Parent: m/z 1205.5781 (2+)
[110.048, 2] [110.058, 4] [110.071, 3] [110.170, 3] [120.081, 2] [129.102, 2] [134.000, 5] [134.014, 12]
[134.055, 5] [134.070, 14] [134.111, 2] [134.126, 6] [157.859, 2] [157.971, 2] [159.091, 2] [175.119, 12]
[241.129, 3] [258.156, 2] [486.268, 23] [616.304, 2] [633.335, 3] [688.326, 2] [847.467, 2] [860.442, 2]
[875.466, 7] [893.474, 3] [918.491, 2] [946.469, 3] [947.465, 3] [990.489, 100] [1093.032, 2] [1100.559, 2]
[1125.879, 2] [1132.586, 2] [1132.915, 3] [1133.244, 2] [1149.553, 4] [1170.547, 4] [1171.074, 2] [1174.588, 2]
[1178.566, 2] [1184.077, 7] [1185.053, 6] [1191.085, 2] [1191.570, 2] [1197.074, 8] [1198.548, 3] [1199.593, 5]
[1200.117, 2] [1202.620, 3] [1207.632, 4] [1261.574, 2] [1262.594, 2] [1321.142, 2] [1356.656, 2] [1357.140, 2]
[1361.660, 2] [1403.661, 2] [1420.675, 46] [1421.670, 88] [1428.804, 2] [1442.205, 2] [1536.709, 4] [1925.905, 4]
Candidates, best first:
- TRIDFIEDPC[Propionamide]PFSIQSWER, 40%
Neutral mass: 2409.142 Da
Ion assignments:
[110.048, 2] [unassigned] [110.058, 4] [unassigned] [110.071, 3] [unassigned] [110.170, 3] [unassigned] [120.081, 2] [imm(F)] [129.102, 2] [unassigned] [134.000, 5] [unassigned] [134.014, 12] [unassigned]
[134.055, 5] [unassigned] [134.070, 14] [unassigned] [134.111, 2] [unassigned] [134.126, 6] [unassigned] [157.859, 2] [unassigned] [157.971, 2] [unassigned] [159.091, 2] [imm(W)] [175.119, 12] [y1]
[241.129, 3] [b2-NH3] [258.156, 2] [b2] [486.268, 23] [b4] [616.304, 2] [b5-NH3] [633.335, 3] [b5] [688.326, 2] [unassigned] [847.467, 2] [a7] [860.442, 2] [unassigned]
[875.466, 7] [b7] [893.474, 3] [unassigned] [918.491, 2] [unassigned] [946.469, 3] [unassigned] [947.465, 3] [unassigned] [990.489, 100] [b8] [1093.032, 2] [unassigned] [1100.559, 2] [unassigned]
[1125.879, 2] [unassigned] [1132.586, 2] [unassigned] [1132.915, 3] [unassigned] [1133.244, 2] [unassigned] [1149.553, 4] [unassigned] [1170.547, 4] [unassigned] [1171.074, 2] [unassigned] [1174.588, 2] [unassigned]
[1178.566, 2] [unassigned] [1184.077, 7] [unassigned] [1185.053, 6] [unassigned] [1191.085, 2] [unassigned] [1191.570, 2] [unassigned] [1197.074, 8] [prec-NH3 2+] [1198.548, 3] [unassigned] [1199.593, 5] [unassigned]
[1200.117, 2] [unassigned] [1202.620, 3] [unassigned] [1207.632, 4] [unassigned] [1261.574, 2] [b10] [1262.594, 2] [unassigned] [1321.142, 2] [unassigned] [1356.656, 2] [unassigned] [1357.140, 2] [unassigned]
[1361.660, 2] [unassigned] [1403.661, 2] [unassigned] [1420.675, 46] [y11] [1421.670, 88] [unassigned] [1428.804, 2] [unassigned] [1442.205, 2] [unassigned] [1536.709, 4] [unassigned] [1925.905, 4] [unassigned]

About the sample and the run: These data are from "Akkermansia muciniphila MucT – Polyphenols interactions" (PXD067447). The sample is from Akkermansia muciniphila ATCC BAA-835. Recorded for this sample: strain: MucT (ATCC BAA-835); material: cells; medium: basal medium; treatment: vehicle control; time: 21 h. enzyme=trypsin. Fragmentation by HCD; spectra measured on Orbitrap Exploris 480.